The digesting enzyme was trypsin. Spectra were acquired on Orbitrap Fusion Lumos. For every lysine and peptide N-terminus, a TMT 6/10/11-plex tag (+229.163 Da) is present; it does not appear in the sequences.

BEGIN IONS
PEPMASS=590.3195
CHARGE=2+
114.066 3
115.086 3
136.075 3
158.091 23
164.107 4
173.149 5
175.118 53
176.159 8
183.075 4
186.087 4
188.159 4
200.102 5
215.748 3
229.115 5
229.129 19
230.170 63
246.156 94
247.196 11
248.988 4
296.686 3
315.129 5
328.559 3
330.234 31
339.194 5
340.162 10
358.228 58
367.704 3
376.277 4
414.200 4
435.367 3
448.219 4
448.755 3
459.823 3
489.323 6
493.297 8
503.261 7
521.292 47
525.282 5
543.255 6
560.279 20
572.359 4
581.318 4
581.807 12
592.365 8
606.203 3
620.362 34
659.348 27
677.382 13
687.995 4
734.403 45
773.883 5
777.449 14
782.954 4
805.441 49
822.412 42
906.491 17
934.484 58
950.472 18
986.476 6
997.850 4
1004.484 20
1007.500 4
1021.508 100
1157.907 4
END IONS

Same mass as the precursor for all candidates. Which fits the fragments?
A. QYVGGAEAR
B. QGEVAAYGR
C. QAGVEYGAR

Result: A, QYVGGAEAR. Matched b and y ions stand at 13 for A, 3 for B and 5 for C.

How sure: 99%
What each peak is: 136.075 is immonium Y, 158.091 is y1-NH3+, 175.118 is y1+, 186.087 is internal-GGA, 229.129 is y2-NH3+, 230.170 is cleaved tag, 246.156 is y2+, 315.129 is internal-GGAE, 330.234 is a1+, 358.228 is b1+, 493.297 is a2+, 503.261 is y5+, 521.292 is b2+, 543.255 is y6-NH3+, 560.279 is y6+, 581.318 is p-H2O++, 581.807 is p-NH3++, 592.365 is a3+, 620.362 is b3+, 659.348 is y7+, 677.382 is b4+, 734.403 is b5+, 777.449 is a6+, 805.441 is b6+, 822.412 is y8+, 906.491 is a7+, 934.484 is b7+